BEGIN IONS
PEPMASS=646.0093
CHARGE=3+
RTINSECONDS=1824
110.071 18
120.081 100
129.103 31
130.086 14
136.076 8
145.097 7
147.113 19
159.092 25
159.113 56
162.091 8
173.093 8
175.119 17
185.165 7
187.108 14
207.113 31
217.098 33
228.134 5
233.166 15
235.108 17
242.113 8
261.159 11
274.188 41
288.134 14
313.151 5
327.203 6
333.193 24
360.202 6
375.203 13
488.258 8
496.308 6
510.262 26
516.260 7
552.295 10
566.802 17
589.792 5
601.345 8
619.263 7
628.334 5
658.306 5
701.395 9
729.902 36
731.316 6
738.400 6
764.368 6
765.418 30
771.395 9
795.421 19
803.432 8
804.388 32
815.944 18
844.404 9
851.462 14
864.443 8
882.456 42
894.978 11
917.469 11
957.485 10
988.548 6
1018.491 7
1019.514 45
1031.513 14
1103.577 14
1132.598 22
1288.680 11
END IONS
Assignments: 175.119 [y1], 360.202 [y3], 488.258 [y4], 601.345 [y5], 738.400 [y6], 795.421 [y7], 882.456 [y8], 1019.514 [y9], 510.262 [y9^2], 1132.598 [y10], 566.802 [y10^2], 1288.680 [y12], 701.395 [y13^2], 729.902 [y14^2], 765.418 [y15^2], 815.944 [y16^2], 851.462 [y17^2], 894.978 [y18^2], 235.108 [b2], 864.443 [y8-18], 217.098 [b2-18], 288.134 [b3-18], 207.113 [a2], 145.097 [internal-AT-28], 173.093 [internal-AT], 228.134 [internal-GLG], 327.203 [internal-GLGV], 110.071 [imm. H], 120.081 [imm. F]
Peptide candidates: {"FSATAGLGVIHSGHLQQGR": "high"}
Mods: none; Theoretical neutral mass: 1935.0075 Da; Precursor mass error: -0.7 ppm; Matched intensity: 55%; Cleavages seen: 16 of 18; Observed mass: 1935.006 Da
Probable second peptide in the scan: LFNLGKDDDVR (2+, m/z 646.34): 261.159 [b2], 274.188 [y2], 375.203 [b3], 804.388 [y7], 917.469 [y8], 1018.491 [b9], 1031.513 [y9]

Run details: Proteins were digested with trypsin. Peptide fragmentation: HCD.